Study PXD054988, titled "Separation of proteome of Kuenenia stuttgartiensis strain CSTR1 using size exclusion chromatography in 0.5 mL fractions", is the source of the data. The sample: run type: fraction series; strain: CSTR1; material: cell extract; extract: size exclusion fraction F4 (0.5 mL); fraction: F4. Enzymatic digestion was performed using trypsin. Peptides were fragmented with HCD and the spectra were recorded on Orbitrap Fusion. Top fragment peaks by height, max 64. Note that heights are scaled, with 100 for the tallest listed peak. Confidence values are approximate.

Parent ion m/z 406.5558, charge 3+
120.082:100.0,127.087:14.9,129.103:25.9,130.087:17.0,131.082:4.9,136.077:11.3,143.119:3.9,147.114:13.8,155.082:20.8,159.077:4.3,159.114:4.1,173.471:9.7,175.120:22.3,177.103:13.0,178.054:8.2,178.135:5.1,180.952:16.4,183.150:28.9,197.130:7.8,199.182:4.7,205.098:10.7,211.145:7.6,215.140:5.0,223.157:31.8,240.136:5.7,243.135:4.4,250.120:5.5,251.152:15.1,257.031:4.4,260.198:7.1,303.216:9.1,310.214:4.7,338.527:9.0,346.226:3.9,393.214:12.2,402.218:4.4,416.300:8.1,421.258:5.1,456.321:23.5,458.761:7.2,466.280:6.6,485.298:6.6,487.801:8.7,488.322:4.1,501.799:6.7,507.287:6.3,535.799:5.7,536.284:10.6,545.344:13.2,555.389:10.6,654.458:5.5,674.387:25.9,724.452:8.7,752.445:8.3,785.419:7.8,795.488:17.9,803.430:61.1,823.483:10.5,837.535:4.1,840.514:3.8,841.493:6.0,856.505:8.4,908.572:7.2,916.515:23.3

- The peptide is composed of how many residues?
  Residue count: 10.

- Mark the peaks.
  - y1, 175.120
- y2, 303.216
- y3, 416.300
- y4, 545.344
- y5, 674.387
- y6, 803.430
- y6^2, 402.218
- y7, 916.515
- y7^2, 458.761
- y8^2, 507.287
- y8^3, 338.527
- y9^2, 535.799
- b2, 205.098
- y6-H2O, 785.419
- y6-H2O^2, 393.214
- a2, 177.103
- int(GP-CO), 127.087
- int(GP), 155.082
- int(PI-CO), 183.150
- int(PI), 211.145
- int(IE-CO), 215.140
- int(IE), 243.135
- F immonium, 120.082

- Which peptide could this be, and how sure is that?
  FGPIEEEIKR (99%)